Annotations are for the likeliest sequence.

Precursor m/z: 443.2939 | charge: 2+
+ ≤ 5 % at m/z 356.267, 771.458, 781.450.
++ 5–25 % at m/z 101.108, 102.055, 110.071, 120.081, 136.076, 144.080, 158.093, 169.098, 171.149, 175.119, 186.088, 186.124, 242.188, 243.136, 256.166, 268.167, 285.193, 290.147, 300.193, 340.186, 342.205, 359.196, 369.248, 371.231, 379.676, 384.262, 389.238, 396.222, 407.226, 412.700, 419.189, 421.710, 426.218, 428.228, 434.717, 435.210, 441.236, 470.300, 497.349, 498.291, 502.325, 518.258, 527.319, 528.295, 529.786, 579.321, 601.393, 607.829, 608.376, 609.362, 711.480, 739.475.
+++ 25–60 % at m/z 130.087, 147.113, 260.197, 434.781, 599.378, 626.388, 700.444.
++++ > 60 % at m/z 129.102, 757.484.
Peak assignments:
y1 +K	147.113
y2 +I	260.197
y3 +E	389.238
y4 +L	502.325
y5 +V	601.393
y7 +GV	757.484
b2 +KG	186.124
b3 +V	285.193
b4 +V	384.262
b5 +L	497.349
b6 +E	626.388
b7 +I	739.475
y1-H2O	129.102
y1-NH3	130.087
y2-H2O	242.188
y3-H2O	371.231
b2-NH3	169.098
b3-NH3	268.167
b6-H2O	608.376
b6-NH3	609.362
a1	101.108
a4	356.267
a7	711.480
precursor-NH3++	434.781
internal LE	243.136
internal GVV	256.166
internal VLE	342.205
internal GVVL	369.248
immonium E	102.055
Hits:
1. KGVVLEIK: almost certain
Chemical formula: C41H76N10O11
Calculated mass: 884.5695 Da
Explained intensity: 64%
Bonds covered: 7 of 7
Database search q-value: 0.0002
Species: Methanococcus maripaludis
Order taken from the database: none

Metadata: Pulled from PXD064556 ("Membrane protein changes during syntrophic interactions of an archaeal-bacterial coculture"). Organisms in this study: Nitratidesulfovibrio vulgaris str. Hildenborough and Methanococcus maripaludis S2. Conditions of this sample: treatment: monoculture; material: whole cells; medium: CCMA medium, anaerobic, 37 °C; time: stationary phase. Proteolytic enzyme: trypsin. Setup: Orbitrap Exploris 480, HCD.